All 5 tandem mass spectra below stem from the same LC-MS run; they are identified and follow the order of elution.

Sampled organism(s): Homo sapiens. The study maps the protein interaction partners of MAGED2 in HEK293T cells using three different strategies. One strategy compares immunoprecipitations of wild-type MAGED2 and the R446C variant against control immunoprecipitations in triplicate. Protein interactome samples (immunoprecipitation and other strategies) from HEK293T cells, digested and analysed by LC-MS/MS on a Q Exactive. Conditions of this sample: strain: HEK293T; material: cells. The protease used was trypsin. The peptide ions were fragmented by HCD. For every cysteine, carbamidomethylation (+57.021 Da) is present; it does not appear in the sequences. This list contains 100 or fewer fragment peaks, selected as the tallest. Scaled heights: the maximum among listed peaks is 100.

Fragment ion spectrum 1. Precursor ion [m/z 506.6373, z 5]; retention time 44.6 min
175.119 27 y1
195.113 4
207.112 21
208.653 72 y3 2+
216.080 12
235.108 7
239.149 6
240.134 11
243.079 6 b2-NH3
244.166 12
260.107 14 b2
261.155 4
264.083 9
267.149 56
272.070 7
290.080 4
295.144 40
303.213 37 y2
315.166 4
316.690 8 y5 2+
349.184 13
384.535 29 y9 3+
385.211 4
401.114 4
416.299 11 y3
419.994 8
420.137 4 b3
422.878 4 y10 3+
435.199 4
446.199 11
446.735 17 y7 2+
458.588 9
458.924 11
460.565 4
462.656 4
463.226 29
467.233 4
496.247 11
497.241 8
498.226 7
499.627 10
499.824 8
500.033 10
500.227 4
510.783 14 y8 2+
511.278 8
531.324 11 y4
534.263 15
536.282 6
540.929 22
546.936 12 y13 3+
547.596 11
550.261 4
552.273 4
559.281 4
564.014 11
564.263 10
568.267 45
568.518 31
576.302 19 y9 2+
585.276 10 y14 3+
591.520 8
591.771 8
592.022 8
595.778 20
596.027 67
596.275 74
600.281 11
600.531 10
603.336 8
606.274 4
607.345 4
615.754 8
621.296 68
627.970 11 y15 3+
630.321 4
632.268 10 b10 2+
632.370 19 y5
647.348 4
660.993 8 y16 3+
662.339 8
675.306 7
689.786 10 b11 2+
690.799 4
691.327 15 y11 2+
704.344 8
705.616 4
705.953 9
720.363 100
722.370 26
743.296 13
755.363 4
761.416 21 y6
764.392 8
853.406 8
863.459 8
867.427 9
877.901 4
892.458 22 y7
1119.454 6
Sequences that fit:
1. MQCEVKDEKDDMKMETDIKR: 0.99
Elemental formula: C101H173N29O38S4 | Bonds covered: 17 of 19 | Observed mass: 2528.150 Da

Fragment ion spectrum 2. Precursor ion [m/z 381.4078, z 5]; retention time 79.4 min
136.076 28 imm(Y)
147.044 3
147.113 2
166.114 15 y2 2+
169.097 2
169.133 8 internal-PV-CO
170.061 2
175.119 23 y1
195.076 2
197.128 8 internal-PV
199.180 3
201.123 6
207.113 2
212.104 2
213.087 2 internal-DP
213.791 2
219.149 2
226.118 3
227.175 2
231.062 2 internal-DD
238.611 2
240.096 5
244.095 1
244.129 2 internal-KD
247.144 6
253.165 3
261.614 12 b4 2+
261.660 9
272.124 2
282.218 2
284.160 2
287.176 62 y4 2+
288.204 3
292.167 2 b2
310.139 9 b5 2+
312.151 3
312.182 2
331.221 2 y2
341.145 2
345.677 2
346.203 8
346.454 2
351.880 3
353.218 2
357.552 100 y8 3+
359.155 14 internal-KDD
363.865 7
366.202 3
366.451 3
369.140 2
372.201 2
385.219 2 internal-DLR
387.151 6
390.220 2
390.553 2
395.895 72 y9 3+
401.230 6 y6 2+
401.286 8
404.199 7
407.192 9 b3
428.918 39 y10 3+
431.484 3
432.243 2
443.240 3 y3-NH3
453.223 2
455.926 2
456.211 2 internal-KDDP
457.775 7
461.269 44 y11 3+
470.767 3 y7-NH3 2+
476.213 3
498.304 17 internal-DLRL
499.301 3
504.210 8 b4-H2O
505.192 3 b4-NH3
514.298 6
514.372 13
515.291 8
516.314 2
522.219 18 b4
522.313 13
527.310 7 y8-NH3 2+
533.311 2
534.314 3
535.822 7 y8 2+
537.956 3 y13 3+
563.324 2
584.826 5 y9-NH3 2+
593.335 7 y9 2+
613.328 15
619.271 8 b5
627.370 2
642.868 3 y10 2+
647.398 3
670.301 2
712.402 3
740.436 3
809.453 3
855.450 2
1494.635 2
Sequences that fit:
1. YKDDPVDLRLDIERR: 0.99
Elemental formula: C82H135N25O27 | Bonds covered: 10 of 14 | Observed mass: 1902.003 Da

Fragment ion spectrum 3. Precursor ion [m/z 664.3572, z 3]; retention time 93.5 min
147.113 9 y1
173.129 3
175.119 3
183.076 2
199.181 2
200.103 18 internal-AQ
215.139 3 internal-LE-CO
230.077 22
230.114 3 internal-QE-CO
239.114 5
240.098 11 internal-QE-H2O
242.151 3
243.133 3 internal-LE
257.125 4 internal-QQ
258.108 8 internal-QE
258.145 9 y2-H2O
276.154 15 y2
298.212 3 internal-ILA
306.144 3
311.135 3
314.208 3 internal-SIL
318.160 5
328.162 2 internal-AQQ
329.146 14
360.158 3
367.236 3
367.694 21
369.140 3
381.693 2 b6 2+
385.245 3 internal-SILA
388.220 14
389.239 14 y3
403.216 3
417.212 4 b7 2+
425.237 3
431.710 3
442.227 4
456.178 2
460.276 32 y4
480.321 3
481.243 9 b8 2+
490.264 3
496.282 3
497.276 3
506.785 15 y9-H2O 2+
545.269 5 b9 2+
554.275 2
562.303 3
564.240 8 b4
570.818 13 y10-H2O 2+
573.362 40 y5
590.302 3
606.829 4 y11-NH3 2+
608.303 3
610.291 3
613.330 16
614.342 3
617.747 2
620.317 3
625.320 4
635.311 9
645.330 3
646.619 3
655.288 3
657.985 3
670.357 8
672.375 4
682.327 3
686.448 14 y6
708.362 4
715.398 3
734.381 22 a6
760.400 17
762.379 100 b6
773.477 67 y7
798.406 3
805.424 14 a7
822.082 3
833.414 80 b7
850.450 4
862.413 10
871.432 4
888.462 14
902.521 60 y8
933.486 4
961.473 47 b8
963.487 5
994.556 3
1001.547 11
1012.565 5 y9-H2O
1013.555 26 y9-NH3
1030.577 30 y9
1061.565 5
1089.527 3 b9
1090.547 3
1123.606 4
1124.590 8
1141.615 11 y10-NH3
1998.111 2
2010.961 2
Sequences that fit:
1. YERDVVAQQESILALEK: 0.99
Elemental formula: C87H143N23O30 | Bonds covered: 12 of 16 | Observed mass: 1990.050 Da

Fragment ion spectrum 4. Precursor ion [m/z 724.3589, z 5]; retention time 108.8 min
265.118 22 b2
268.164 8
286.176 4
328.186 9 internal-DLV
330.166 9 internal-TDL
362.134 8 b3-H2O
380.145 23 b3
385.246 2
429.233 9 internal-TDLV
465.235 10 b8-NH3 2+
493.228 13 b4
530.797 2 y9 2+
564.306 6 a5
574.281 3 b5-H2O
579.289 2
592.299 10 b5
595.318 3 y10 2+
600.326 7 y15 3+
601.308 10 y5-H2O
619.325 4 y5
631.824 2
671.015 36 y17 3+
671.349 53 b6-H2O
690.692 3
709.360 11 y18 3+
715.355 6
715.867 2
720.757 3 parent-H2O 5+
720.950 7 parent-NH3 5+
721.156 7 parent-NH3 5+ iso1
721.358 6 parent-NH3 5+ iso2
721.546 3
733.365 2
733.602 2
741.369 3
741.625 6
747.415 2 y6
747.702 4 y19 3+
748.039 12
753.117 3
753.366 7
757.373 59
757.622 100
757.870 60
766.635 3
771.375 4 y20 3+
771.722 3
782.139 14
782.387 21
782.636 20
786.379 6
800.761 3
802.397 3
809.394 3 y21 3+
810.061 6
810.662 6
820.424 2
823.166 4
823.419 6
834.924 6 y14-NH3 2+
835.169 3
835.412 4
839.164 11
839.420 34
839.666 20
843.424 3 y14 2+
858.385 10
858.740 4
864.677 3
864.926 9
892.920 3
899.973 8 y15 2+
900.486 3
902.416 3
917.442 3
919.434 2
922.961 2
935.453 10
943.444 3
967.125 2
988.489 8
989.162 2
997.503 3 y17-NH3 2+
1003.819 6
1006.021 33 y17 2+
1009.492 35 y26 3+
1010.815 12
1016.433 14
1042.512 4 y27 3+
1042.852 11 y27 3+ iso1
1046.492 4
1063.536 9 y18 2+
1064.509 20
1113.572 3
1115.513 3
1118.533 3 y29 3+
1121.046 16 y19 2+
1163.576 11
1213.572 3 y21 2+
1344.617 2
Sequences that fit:
1. YTDLVPKEVM[+15.9949]NADDPDLQRPDEEAIKEITEK: 0.99
Elemental formula: C155H249N39O58S | Bonds covered: 15 of 30 | Observed mass: 3616.758 Da

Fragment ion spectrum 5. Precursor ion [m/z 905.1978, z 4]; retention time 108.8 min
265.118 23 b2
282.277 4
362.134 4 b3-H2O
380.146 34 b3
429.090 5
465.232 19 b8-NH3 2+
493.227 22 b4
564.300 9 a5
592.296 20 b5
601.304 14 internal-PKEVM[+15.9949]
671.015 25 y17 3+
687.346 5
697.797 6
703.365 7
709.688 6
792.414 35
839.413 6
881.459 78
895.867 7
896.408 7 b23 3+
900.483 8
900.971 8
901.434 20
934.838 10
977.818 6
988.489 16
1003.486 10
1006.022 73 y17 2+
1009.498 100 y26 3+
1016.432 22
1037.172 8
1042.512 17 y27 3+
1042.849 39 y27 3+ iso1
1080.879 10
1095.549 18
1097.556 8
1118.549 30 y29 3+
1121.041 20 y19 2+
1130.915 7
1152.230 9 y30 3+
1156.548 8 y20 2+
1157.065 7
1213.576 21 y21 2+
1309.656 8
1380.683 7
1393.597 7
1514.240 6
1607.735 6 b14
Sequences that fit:
1. YTDLVPKEVM[+15.9949]NADDPDLQRPDEEAIKEITEK: 0.90
Elemental formula: C155H249N39O58S | Bonds covered: 10 of 30 | Observed mass: 3616.762 Da